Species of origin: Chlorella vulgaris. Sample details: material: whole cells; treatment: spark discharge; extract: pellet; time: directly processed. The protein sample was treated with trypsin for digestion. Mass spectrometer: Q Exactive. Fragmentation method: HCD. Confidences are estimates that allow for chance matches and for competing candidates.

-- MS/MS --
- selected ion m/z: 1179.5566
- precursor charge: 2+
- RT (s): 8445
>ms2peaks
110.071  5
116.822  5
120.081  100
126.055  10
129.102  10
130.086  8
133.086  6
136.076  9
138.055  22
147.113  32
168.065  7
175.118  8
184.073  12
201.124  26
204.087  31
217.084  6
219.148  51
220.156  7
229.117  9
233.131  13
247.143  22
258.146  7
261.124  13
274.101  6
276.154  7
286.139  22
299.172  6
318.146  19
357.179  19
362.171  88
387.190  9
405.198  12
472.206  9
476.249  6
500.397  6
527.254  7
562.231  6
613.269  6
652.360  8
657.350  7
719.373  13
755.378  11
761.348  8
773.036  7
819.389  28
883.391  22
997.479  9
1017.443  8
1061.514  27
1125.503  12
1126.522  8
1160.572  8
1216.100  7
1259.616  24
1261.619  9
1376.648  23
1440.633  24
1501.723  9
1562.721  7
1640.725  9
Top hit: FVDLGADSLDTVEIM(ox)M(ox)ALEEK
How sure: 90%
Theoretical neutral mass: 2357.1018 Da
Backbone bonds with an ion: 7 of 20
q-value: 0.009
Source protein: Acyl carrier protein (D9Q98_006087, A0A9D4TX75)
Position in protein: 66-86
Neutral mass: 2357.099 Da
Ion assignments: 120.081 (F immonium), 362.171 (b3+), 219.148 (a2+), 147.113 (y1+), 819.389 (y7-CH4SO+), 1061.514 (y9-CH4SO+), 201.124 (internal-SL), 883.391 (y7+), 286.139 (internal-DLG), 247.143 (b2+), 357.179 (internal-DLGA), 261.124 (internal-IM(ox)), 233.131 (internal-IM(ox)-CO), 405.198 (y3+), 1125.503 (y9+), 129.102 (y1-H2O+), 387.190 (y3-H2O+), 229.117 (internal-DL), 130.086 (y1-NH3+), 258.146 (y2-H2O+), 276.154 (y2+), 274.101 (internal-ADS), 217.084 (internal-DT)